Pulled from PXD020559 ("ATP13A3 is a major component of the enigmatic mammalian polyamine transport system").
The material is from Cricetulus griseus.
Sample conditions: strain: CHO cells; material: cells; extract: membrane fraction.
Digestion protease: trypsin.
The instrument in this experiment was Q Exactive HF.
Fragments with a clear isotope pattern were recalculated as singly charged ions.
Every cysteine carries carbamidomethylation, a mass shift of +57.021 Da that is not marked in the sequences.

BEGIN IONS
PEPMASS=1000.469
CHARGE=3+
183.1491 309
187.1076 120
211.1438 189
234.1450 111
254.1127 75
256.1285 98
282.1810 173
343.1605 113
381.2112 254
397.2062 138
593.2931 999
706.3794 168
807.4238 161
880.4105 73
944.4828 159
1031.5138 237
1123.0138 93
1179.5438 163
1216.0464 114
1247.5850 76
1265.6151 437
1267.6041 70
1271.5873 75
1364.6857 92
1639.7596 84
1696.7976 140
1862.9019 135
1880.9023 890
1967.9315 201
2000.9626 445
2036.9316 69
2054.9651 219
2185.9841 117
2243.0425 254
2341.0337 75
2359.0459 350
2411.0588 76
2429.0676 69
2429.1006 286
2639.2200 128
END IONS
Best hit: VSSSPIAN(+0.98)GMSSPSGSSTVSFSHTLPDFSK
Conf.: good
PTMs: deamidation on N8; Share of listed intensity explained: 77%; Cleavages seen: 18 of 29; Neutral mass: 2998.385 Da
Assigned peaks: 183.15 (int PI-CO) | 187.11 (b2) | 211.14 (int PI) | 234.15 (y2) | 256.13 (b3-H2O) | 282.18 (int PIA) | 343.16 (b4-H2O) | 381.21 (y3) | 397.21 (int PIAN(+0.98)) | 593.29 (y5) | 706.38 (y6) | 807.42 (y7) | 944.48 (y8) | 1031.51 (y9) | 1265.62 (y11) | 1271.59 (y25^2+) | 1364.69 (y12) | 1862.90 (y18-H2O) | 1880.90 (y18) | 1967.93 (y19) | 2054.97 (y20) | 2185.98 (y21) | 2243.04 (y22) | 2341.03 (y23-NH3) | 2411.06 (y24-H2O) | 2429.10 (y24) | 2639.22 (y26)